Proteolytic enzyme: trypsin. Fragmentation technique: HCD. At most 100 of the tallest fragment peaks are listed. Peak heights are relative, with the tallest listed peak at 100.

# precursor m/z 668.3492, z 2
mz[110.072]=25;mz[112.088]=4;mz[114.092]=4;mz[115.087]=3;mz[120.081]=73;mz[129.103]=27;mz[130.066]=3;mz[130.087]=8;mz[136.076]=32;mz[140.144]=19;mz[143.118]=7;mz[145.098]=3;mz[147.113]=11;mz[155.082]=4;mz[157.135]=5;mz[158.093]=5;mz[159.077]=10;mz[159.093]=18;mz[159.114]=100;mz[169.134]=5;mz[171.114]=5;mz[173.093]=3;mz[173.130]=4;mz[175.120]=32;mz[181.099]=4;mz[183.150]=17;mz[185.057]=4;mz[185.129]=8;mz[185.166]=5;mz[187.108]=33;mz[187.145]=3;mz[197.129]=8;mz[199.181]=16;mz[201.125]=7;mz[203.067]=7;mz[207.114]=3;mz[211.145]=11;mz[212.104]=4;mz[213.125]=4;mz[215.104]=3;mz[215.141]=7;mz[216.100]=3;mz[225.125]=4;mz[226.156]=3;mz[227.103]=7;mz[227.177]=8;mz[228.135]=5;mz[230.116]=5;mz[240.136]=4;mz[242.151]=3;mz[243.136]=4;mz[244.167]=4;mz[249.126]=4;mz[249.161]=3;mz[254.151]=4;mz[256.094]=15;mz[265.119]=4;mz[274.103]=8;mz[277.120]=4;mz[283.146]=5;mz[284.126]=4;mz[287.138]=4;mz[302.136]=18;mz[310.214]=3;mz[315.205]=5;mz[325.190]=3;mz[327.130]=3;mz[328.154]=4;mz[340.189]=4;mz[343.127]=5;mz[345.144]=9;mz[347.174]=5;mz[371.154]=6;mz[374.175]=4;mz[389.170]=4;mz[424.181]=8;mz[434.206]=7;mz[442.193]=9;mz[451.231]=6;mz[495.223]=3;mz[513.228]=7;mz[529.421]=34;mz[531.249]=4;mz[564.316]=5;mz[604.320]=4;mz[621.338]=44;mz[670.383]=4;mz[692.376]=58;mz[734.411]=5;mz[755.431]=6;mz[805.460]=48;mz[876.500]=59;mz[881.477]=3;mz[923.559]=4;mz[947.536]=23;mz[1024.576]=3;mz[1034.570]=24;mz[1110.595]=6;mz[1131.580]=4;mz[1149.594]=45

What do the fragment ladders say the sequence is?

Precursor m/z 668.3492 at 2+ works out to 1334.684 Da neutral mass.

y series from the C-terminal end, starting value H2O + H+ (19.018):
y1 175.120: +156.102 = R
y3 451.231: +276.111 = a gap that fits E + F (order open)
y4 564.316: +113.085 = L/I
y5 621.338: +57.022 = G
y6 692.376: +71.038 = A
y7 805.460: +113.084 = L/I
y8 876.500: +71.040 = A
y9 947.536: +71.036 = A
y10 1034.570: +87.034 = S
y11 1149.594: +115.024 = D
MH+ minus the last y ion: 186.10 = a gap that fits W, or S + V (order open)

The b ladder begins at 1.007 (a proton) and is read from the N-terminus:
b2 187.108: +186.101 = a gap that fits S + V (order open)
b3 302.136: +115.028 = D
b4 389.170: +87.034 = S
b6 531.249: +142.079 = a mass that would fit A + A

Partial sequence: {186.101}DSAALAGL{276.111}R. Each L may be isoleucine.

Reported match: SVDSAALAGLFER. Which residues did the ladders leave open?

- SV: calculated 186.100, observed 186.101
- FE: calculated 276.111, observed 276.111
Peptide mass: 1334.683 Da (calculated).

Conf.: 99%
Peaks accounted for: 112.09 = immonium R-NH3 | 120.08 = immonium F | 143.12 = internal GL-CO | 157.14 = internal AL-CO | 158.09 = y1-NH3+ | 159.08 = internal SA | 159.11 = a2+ | 171.11 = internal GL | 175.12 = y1+ | 185.06 = internal DS-H2O | 185.13 = internal AL | 187.11 = b2+ | 203.07 = internal DS | 212.10 = internal SAA-H2O | 215.10 = internal VD | 230.12 = internal SAA | 242.15 = internal LAG | 249.13 = internal FE-CO | 256.09 = internal DSA-H2O | 274.10 = internal DSA | 277.12 = internal FE | 284.13 = b3-H2O+ | 287.14 = y2-NH3+ | 302.14 = b3+ | 345.14 = internal DSAA | 371.15 = b4-H2O+ | 389.17 = b4+ | 434.21 = y3-NH3+ | 442.19 = b5-H2O+ | 451.23 = y3+ | 513.23 = b6-H2O+ | 531.25 = b6+ | 564.32 = y4+ | 621.34 = y5+ | 692.38 = y6+ | 805.46 = y7+ | 876.50 = y8+ | 947.54 = y9+ | 1034.57 = y10+ | 1131.58 = y11-H2O+ | 1149.59 = y11+